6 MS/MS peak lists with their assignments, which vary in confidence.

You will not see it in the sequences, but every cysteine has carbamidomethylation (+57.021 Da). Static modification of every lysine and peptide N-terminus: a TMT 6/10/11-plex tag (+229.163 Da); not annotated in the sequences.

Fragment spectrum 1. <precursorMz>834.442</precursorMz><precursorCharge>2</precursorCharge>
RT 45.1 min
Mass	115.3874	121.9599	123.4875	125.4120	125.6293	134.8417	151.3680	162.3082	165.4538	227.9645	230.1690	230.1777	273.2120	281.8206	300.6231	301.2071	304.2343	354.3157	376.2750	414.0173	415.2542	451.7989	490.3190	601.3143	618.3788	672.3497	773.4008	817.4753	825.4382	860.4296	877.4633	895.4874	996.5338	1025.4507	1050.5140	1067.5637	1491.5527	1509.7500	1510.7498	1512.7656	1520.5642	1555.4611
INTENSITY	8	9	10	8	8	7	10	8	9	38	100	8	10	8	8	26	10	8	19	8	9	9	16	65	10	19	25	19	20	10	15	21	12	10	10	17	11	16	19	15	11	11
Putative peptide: ANADATSW(+3.99)QNK - fairly high
Molecular formula: C65[13C]8H116N18[15N]2O24
Assigned peaks: 230.1690 cleaved tag; 601.3143 b4; 301.2071 b1; 773.4008 b6; 895.4874 y5; 825.4382 p-H2O²⁺; 672.3497 b5; 376.2750 y1; 1067.5637 y7; 490.3190 y2; 877.4633 y5-H2O; 996.5338 y6; 273.2120 a1; 1050.5140 b8; 618.3788 y3; 860.4296 b7; 415.2542 b2

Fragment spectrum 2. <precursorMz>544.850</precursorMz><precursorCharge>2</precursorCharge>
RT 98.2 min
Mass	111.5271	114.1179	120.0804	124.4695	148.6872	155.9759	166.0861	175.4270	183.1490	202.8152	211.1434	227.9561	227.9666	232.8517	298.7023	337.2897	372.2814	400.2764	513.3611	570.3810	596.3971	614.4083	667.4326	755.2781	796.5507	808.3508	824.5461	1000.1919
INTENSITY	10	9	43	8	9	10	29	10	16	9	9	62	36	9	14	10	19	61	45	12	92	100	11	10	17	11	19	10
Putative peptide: GLITPIVF - high
Molecular formula: C51[13C]4H90N9[15N]O12
Assigned peaks: 614.4083 b4; 596.3971 b4-H2O; 400.2764 b2; 513.3611 b3; 120.0804 Imm-F; 166.0861 y1; 824.5461 b6; 372.2814 a2; 796.5507 a6; 183.1490 internal PI-CO; 211.1434 internal PI

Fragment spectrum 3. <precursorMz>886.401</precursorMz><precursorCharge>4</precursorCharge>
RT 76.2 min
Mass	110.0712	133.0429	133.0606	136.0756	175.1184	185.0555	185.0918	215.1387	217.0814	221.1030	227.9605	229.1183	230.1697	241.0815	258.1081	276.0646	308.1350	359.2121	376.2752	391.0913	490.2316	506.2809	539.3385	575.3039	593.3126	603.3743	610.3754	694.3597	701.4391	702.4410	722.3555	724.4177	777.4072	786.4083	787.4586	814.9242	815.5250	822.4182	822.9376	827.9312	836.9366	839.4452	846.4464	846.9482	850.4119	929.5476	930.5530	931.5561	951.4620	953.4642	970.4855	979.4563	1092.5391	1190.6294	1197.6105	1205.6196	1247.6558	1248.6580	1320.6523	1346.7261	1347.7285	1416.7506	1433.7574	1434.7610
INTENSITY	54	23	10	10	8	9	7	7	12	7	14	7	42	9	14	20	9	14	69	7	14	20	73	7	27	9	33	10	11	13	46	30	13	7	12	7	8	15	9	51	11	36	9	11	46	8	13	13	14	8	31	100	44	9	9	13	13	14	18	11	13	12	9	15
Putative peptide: EFSEQELLDCDTTDSACNGGLMDNAYK at M+1 - fairly high / EFSEQELLDCDTTDSACN(+0.98)GGLMDNAYK - very low
Deamidation and a 13C precursor both add about 1 Da.
Molecular formula: C141[13C]8H231N35[15N]2O56S3
Assigned peaks for the leading candidate: 979.4563 b6; 539.3385 y2; 376.2752 y1; 722.3555 b4; 850.4119 b5; 1092.5391 b7; 230.1697 cleaved tag; 839.4452 y5; 610.3754 y3; 970.4855 y6; 724.4177 y4; 593.3126 b3; 133.0429 Imm-C(cam); 506.2809 b2; 276.0646 internal DC; 1320.6523 b9; 822.4182 y5-NH3; 359.2121 b1; 951.4620 a6; 258.1081 internal EQ; 1205.6196 b8; 217.0814 internal SE; 136.0756 Imm-Y; 694.3597 a4; 1197.6105 y9; 953.4642 y6-NH3; 229.1183 internal LD; 391.0913 internal DCD; 575.3039 b3-H2O

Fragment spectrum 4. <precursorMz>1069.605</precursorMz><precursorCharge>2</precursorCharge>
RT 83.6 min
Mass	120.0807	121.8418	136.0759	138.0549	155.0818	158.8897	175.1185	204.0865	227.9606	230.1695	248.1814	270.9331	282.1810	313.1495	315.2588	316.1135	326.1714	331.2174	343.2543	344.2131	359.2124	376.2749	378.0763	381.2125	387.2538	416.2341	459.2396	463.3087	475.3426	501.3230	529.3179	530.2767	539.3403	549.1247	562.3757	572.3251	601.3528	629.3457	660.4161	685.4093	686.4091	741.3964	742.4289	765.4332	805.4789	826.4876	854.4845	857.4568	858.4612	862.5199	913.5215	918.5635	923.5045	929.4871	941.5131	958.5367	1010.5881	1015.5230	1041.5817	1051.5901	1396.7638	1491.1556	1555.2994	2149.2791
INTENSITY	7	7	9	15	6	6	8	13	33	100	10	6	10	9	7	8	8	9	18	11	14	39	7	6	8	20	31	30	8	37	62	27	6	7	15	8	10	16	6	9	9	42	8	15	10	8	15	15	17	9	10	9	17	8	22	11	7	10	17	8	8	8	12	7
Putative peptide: NDAVIDASLFSNVVSK at M+1 - high
Molecular formula: C89[13C]8H159N21[15N]2O30
Assigned peaks: 230.1695 cleaved tag; 376.2749 y1; 459.2396 b2; 463.3087 y2; 530.2767 b3; 858.4612 b6+i; 629.3457 b4; 562.3757 y3; 857.4568 b6; 344.2131 b1; 601.3528 a4; 1015.5230 b8; 862.5199 y6; 742.4289 b5; 120.0807 Imm-F

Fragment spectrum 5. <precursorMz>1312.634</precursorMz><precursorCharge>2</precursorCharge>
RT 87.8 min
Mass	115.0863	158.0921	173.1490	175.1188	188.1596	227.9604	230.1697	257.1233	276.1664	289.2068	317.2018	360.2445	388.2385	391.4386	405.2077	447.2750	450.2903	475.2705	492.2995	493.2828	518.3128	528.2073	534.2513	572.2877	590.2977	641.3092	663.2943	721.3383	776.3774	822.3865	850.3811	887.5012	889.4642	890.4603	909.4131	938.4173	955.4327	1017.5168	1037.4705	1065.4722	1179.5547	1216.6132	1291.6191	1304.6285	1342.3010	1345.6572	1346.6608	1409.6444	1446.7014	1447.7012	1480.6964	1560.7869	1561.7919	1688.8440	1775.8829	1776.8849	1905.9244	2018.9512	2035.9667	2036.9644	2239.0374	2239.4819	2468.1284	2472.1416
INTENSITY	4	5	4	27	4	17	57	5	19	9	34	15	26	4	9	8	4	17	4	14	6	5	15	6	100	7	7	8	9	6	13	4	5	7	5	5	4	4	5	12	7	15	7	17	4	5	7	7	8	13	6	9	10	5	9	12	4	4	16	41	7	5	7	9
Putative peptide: SASN(+0.98)MESQLTEAQQLLEEETR - high
Molecular formula: C104[13C]4H179N28[15N]O44S
Assigned peaks: 590.2977 b4; 230.1697 cleaved tag; 317.2018 b1; 175.1188 y1; 388.2385 b2; 276.1664 y2; 475.2705 b3; 360.2445 a2; 534.2513 y4; 1216.6132 y10; 1447.7012 y12+i; 850.3811 b6; 1065.4722 b8; 289.2068 a1; 776.3774 y6; 405.2077 y3; 721.3383 b5; 447.2750 a3; 1446.7014 y12; 1346.6608 y11+i; 663.2943 y5; 822.3865 a6; 572.2877 b4-H2O; 889.4642 y7; 1037.4705 a8; 158.0921 y1-NH3; 1345.6572 y11; 257.1233 internal QQ; 1017.5168 y8

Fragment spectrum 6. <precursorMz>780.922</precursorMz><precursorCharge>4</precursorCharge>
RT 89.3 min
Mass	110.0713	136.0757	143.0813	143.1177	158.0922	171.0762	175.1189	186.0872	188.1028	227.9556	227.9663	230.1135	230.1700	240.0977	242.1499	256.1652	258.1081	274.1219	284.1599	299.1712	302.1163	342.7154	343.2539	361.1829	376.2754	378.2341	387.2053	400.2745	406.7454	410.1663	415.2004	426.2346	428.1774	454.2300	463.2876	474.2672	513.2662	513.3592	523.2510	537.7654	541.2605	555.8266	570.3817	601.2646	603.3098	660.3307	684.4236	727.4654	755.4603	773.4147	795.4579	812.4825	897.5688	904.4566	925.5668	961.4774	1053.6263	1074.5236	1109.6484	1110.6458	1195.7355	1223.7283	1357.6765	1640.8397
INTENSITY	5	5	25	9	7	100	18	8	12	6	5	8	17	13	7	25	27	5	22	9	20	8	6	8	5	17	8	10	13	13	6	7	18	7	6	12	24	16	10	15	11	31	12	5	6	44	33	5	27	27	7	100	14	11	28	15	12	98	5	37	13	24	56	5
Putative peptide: GLLGNAGLQGLP(+15.99)GSP(+15.99)GIP(+15.99)GLP(+15.99)GMIGEIGER - medium
Assigned peaks: 171.0762 internal P(+15.99)G; 812.4825 b7; 1074.5236 y10; 1357.6765 y13; 660.3307 y6; 1110.6458 b10; 684.4236 b5; 925.5668 b8; 773.4147 y7; 755.4603 b6; 258.1081 internal P(+15.99)GS; 143.0813 internal P(+15.99)G-CO; 1223.7283 b11; 284.1599 internal GLP(+15.99); 302.1163 internal P(+15.99)GM; 428.1774 internal P(+15.99)GSP(+15.99)G; 175.1189 y1; 230.1700 cleaved tag; 513.3592 b3; 537.7654 y10²⁺; 961.4774 y9; 897.5688 a8; 1195.7355 a11; 240.0977 internal P(+15.99)GS-H2O; 474.2672 y4; 570.3817 b4; 1053.6263 b9; 904.4566 y8; 541.2605 internal P(+15.99)GSP(+15.99)GI; 400.2745 b2; 299.1712 internal GLQ; 186.0872 internal NA; 361.1829 y3; 158.0922 y1-NH3; 795.4579 b7-NH3; 242.1499 internal LQ; 454.2300 internal P(+15.99)GIP(+15.99)G; 603.3098 y5; 415.2004 internal LP(+15.99)GM; 727.4654 a6; 601.2646 internal P(+15.99)GMIGE; 1640.8397 y16

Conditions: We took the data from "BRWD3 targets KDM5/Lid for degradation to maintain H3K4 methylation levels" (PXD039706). The origin of the sample is Drosophila melanogaster. Sample conditions: material: embryos; time: 18-24 h after egg laying; extract: anti-HA immunoprecipitation; mixed conditions: BRWD3-HA IP and Oregon-R control IP, 3 replicates each. For digestion, trypsin was used. Spectra were recorded on Orbitrap Fusion using HCD fragmentation.